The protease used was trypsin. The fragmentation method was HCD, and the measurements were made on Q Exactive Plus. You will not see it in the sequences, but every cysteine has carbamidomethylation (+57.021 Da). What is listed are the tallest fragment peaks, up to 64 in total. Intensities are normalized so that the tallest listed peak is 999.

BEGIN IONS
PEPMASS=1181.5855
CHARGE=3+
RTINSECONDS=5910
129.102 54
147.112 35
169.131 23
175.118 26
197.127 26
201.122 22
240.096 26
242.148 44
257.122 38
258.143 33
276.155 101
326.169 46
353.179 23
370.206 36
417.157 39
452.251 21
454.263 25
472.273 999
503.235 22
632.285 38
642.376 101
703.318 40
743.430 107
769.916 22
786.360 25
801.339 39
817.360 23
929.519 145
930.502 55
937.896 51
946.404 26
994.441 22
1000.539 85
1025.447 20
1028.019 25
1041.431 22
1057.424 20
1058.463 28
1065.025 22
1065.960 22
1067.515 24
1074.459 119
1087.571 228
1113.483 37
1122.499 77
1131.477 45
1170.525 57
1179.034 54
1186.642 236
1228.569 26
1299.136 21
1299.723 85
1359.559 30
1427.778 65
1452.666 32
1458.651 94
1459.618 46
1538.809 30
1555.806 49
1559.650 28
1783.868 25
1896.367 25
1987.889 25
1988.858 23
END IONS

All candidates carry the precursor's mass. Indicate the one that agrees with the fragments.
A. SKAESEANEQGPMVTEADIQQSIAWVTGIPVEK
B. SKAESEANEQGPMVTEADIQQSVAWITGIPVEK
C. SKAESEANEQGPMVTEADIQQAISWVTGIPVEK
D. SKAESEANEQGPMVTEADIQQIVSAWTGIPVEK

D: SKAESEANEQGPMVTEADIQQIVSAWTGIPVEK.

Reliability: 0.99
Matched peaks: y1-H2O (129.102); y1 (147.112); internal PV-CO (169.131); internal PV (197.127); internal VT (201.122); internal IQ (242.148); internal QQ (257.122); y2-H2O (258.143); y2 (276.155); internal PVE (326.169); internal IQQ (370.206); internal AESE (417.157); y4-H2O (454.263); y4 (472.273); b5 (503.235); b6 (632.285); y6 (642.376); b7 (703.318); y7 (743.430); y14-NH3++ (769.916); b8 (817.360); y8 (929.519); b18++ (937.896); b9 (946.404); b19++ (994.441); y9 (1000.539); b10-NH3 (1057.424); b20++ (1058.463); b10 (1074.459); y10 (1087.571); b11-H2O (1113.483); b21++ (1122.499); b11 (1131.477); b22-NH3++ (1170.525); b22++ (1179.034); y11 (1186.642); b23++ (1228.569); y24++ (1299.136); y12 (1299.723); b13 (1359.559); y13 (1427.778); b14 (1458.651); y14-NH3 (1538.809); y14 (1555.806); b19 (1987.889)